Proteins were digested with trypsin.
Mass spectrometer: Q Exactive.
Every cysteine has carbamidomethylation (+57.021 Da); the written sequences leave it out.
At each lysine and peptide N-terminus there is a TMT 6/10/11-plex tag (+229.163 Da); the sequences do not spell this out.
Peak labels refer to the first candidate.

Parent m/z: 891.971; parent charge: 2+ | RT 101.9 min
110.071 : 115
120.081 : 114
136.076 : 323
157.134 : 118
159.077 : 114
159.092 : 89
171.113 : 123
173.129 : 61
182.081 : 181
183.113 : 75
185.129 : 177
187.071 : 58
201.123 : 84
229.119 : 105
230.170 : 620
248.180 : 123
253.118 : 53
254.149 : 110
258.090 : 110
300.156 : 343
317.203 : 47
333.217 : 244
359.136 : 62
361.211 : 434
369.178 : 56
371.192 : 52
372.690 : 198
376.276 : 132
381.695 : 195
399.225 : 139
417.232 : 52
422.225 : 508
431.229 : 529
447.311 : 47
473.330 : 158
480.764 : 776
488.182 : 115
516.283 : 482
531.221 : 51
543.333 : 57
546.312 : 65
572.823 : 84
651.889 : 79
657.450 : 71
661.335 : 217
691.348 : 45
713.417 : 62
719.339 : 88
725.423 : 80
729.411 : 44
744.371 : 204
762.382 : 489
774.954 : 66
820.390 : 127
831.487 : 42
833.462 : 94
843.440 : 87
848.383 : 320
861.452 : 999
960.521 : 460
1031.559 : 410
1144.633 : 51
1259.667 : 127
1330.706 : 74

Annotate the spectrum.
182.081 y1 +Y | 253.118 y2 +A | 317.203 b1 +S | 546.312 b3 +TQ | 661.335 b4 +D | 762.382 b5 +T | 861.452 b6 +V | 960.521 b7 +V | 1031.559 b8 +A | 1144.633 b9 +L | 1259.667 b10 +D | 1330.706 b11 +A | 744.371 b5-H2O | 843.440 b6-H2O | 833.462 a6 | 300.156 ALD internal | 371.192 ALDA internal | 399.225 VALD internal | 136.076 imm Y | 230.170 tag ion

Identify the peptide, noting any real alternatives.
STQDTVVALDALSAY
Match confidence: almost certain, 99%

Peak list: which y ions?
y1 and y2.

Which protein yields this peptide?
Complement C4 (C4, P01030), residues 1298 to 1312 (shared; other genes: 1).

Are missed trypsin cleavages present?
Zero.